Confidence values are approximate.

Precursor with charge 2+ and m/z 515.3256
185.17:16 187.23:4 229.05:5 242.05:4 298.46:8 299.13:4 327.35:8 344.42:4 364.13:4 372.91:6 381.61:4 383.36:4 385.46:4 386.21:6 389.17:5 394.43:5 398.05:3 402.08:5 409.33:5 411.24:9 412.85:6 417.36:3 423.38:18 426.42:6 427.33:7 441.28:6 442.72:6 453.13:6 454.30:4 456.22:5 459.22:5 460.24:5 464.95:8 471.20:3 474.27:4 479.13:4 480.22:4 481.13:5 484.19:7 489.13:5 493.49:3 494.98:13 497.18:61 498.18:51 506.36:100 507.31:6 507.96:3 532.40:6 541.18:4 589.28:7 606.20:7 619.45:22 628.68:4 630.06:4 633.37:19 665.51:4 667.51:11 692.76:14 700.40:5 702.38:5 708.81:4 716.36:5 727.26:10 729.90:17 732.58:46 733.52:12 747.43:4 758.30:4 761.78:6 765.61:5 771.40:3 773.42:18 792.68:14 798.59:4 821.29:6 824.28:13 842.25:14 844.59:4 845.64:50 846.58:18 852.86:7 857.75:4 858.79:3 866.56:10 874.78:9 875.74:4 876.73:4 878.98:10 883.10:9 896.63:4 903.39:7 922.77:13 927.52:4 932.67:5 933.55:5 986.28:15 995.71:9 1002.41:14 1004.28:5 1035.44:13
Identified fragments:
| m/z | ion |
|---|---|
| 506.36 | p-H2O++ |
| 845.64 | y7 |
| 732.58 | y6 |
| 619.45 | y5 |
| 846.58 | y7 13C |
| 423.38 | y7++ |
| 185.17 | b2 |
| 733.52 | y6 13C |
| 411.24 | b4 |
| 532.40 | y4 |
Sequence: ALLLSTYIK(+8)
Assignment confidence: high
Also possible: none
Theoretical neutral mass: 1028.6361 Da
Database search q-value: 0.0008

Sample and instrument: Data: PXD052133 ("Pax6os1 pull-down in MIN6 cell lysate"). The sample was prepared from Mus musculus. Digestion protease: trypsin. Spectra from Orbitrap Fusion, fragmentation method CID. The fragment scans are low resolution (about ±0.5 m/z).